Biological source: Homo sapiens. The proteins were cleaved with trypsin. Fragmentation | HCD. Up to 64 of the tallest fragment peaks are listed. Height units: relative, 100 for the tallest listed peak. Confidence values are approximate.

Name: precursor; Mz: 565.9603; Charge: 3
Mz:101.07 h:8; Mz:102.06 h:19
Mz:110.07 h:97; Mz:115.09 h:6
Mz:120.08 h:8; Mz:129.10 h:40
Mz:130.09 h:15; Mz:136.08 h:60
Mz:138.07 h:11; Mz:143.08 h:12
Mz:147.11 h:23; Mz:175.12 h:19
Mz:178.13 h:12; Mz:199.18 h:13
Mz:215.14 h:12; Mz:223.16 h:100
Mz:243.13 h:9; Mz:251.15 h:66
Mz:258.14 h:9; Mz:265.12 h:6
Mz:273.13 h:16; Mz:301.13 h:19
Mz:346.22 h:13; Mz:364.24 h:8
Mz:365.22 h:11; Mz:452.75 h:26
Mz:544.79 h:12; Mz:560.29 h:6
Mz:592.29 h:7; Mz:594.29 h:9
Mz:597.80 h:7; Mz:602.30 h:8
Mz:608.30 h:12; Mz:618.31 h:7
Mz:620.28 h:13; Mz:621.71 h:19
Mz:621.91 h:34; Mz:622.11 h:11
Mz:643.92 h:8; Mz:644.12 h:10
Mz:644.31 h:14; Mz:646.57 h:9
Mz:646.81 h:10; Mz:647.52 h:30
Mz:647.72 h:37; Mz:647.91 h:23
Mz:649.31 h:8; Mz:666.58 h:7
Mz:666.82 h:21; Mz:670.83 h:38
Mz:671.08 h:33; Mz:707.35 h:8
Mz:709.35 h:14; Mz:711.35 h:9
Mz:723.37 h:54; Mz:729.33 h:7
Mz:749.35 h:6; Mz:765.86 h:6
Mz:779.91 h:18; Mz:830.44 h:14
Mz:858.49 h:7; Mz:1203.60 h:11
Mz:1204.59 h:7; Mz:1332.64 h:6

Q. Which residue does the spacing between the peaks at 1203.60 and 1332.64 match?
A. gap=129.04; residue=glutamate (E); residue mass=129.04

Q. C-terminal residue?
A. It is lysine (K).

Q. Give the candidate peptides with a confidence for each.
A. HIIEDTEEARLNQK (prob. 99%)

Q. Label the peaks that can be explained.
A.
101.07	imm Q
102.06	imm E
110.07	imm H
129.10	y(1)-H2O
130.09	y(1)-NH3
147.11	y(1)
215.14	internal-IE-CO
223.16	a(2)
243.13	internal-IE
251.15	b(2)
258.14	y(2)-NH3
346.22	b(3)-H2O
364.24	b(3)
365.22	y(6)^2+
544.79	y(9)^2+
560.29	prec-NH3^3+
597.80	b(10)^2+
602.30	y(10)^2+
608.30	b(5)
666.82	y(11)^2+
709.35	b(6)
711.35	b(12)^2+
723.37	y(12)^2+
779.91	y(13)^2+
858.49	y(7)
1203.60	y(10)
1332.64	y(11)

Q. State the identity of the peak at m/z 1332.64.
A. m/z 1332.64 = y(11); the last 11 residues (EDTEEARLNQK), charge 1+.